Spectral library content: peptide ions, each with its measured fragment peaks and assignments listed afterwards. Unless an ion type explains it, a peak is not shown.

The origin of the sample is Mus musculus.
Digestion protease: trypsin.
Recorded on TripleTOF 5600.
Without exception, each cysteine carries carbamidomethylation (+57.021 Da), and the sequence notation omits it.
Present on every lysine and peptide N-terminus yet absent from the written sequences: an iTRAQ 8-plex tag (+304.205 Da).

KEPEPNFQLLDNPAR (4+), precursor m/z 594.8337
peak_mz: 175.117; rel: 0.537; label: y1
peak_mz: 305.211; rel: 0.831; label: whole tag
peak_mz: 326.181; rel: 0.333; label: y3-NH3
peak_mz: 343.209; rel: 0.385; label: y3
peak_mz: 440.225; rel: 0.325; label: y4-NH3
peak_mz: 457.253; rel: 1.000; label: y4
peak_mz: 572.275; rel: 0.488; label: y5
peak_mz: 652.369; rel: 0.397; label: b6++
peak_mz: 685.363; rel: 0.686; label: y6
peak_mz: 798.449; rel: 0.777; label: y7
peak_mz: 811.392; rel: 0.527; label: y14-H2O++
peak_mz: 866.549; rel: 0.508; label: b2
peak_mz: 1092.648; rel: 0.630; label: b4
Match confidence: near certain

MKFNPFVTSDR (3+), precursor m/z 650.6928
peak_mz: 175.117; rel: 0.571; label: y1
peak_mz: 436.248; rel: 0.394; label: b1
peak_mz: 478.224; rel: 0.254; label: y4
peak_mz: 565.334; rel: 0.527; label: b4++
peak_mz: 577.291; rel: 0.213; label: y5
peak_mz: 724.355; rel: 0.210; label: y6
peak_mz: 821.417; rel: 1.000; label: y7
peak_mz: 1082.526; rel: 0.375; label: y9
Match confidence: near certain

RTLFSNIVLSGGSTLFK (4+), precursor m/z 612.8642
peak_mz: 512.295; rel: 0.821; label: b6++
peak_mz: 598.384; rel: 0.814; label: y2
peak_mz: 711.456; rel: 0.174; label: y3
peak_mz: 909.546; rel: 0.114; label: b5
peak_mz: 995.596; rel: 0.218; label: y7-H2O
peak_mz: 1023.583; rel: 0.653; label: b6
peak_mz: 1108.675; rel: 0.200; label: a7
peak_mz: 1136.670; rel: 1.000; label: b7
peak_mz: 1235.740; rel: 0.272; label: b8
peak_mz: 1348.812; rel: 0.232; label: b9
Match confidence: near certain

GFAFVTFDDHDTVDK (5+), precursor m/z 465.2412
peak_mz: 110.071; rel: 0.490; label: Imm-H
peak_mz: 225.099; rel: 0.212; label: internal DH-CO
peak_mz: 253.093; rel: 0.362; label: internal DH
peak_mz: 305.210; rel: 0.166; label: whole tag
peak_mz: 362.234; rel: 1.000; label: b1
peak_mz: 368.117; rel: 0.318; label: internal DDH
peak_mz: 451.315; rel: 0.528; label: y1
peak_mz: 481.305; rel: 0.725; label: a2
peak_mz: 483.144; rel: 0.228; label: internal DDHD
peak_mz: 509.300; rel: 0.892; label: b2
peak_mz: 552.345; rel: 0.139; label: a3
peak_mz: 566.345; rel: 0.243; label: y2
peak_mz: 580.337; rel: 0.763; label: b3
peak_mz: 699.409; rel: 0.165; label: a4
peak_mz: 727.414; rel: 0.189; label: b4
peak_mz: 766.448; rel: 0.111; label: y4
Match confidence: near certain

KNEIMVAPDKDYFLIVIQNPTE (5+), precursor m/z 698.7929
peak_mz: 136.074; rel: 0.556; label: Imm-Y
peak_mz: 148.059; rel: 0.198; label: y1
peak_mz: 242.147; rel: 0.179; label: internal IQ
peak_mz: 249.106; rel: 0.244; label: y2
peak_mz: 346.159; rel: 0.371; label: y3
peak_mz: 662.398; rel: 0.429; label: b6++
peak_mz: 760.415; rel: 0.318; label: internal PDKD
peak_mz: 851.556; rel: 0.210; label: b2
peak_mz: 859.831; rel: 0.171; label: b14+++
peak_mz: 895.481; rel: 0.146; label: y8-H2O
peak_mz: 923.475; rel: 0.209; label: internal PDKDY
peak_mz: 952.596; rel: 0.208; label: a3
peak_mz: 980.591; rel: 0.935; label: b3
peak_mz: 1065.681; rel: 0.154; label: a4
peak_mz: 1070.545; rel: 0.272; label: internal PDKDYF
peak_mz: 1093.675; rel: 0.795; label: b4
peak_mz: 1224.721; rel: 1.000; label: b5
peak_mz: 1394.840; rel: 0.594; label: b7
peak_mz: 2154.229; rel: 0.551; label: b11
peak_mz: 2317.289; rel: 0.343; label: b12
peak_mz: 2464.380; rel: 0.594; label: b13
Match confidence: near certain